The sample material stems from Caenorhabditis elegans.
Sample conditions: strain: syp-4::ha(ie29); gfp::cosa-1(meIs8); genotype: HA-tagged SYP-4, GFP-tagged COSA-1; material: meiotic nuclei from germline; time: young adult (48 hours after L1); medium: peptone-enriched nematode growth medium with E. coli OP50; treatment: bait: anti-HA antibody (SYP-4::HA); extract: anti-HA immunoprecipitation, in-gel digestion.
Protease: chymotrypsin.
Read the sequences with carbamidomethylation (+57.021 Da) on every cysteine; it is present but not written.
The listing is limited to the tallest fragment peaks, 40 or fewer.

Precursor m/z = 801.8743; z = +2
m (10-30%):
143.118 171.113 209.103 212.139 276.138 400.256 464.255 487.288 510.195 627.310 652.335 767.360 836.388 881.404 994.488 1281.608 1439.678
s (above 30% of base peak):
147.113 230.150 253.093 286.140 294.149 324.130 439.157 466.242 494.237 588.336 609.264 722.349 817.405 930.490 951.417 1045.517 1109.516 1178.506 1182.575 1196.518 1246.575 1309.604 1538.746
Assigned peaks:
y1 +K: 147.113
y2 +M(ox): 294.149
y4 +GI: 464.255
y6 +TS: 652.335
y7 +D: 767.360
y8 +N: 881.404
y9 +L: 994.488
y10 +D: 1109.516
y11 +H: 1246.575
b2 +VA: 171.113
b3 +D: 286.140
b5 +AH: 494.237
b6 +D: 609.264
b7 +L: 722.349
b8 +N: 836.388
b9 +D: 951.417
b12 +TSG: 1196.518
b13 +I: 1309.604
y2-CH4SO: 230.150
y2-H2O: 276.138
y4-CH4SO: 400.256
y5-CH4SO: 487.288
y6-CH4SO: 588.336
y8-CH4SO: 817.405
y9-CH4SO: 930.490
y10-CH4SO: 1045.517
y11-CH4SO: 1182.575
y14-CH4SO: 1439.678
b12-H2O: 1178.506
a2: 143.118
a5: 466.242
a13: 1281.608
int. AH: 209.103
int. HD: 253.093
int. DAH: 324.130
int. DAHD: 439.157
Proposed sequence: VADAHDLNDTSGIM(ox)K, probability 99%
Theoretical neutral mass: 1601.7355 Da
Precursor mass error: -0.9 ppm
Backbone bonds with an ion: 12 of 14
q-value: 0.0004
Organism: Caenorhabditis elegans
Measured neutral mass: 1601.734 Da
Residues the ladder does not order: V1-A2, T10-S11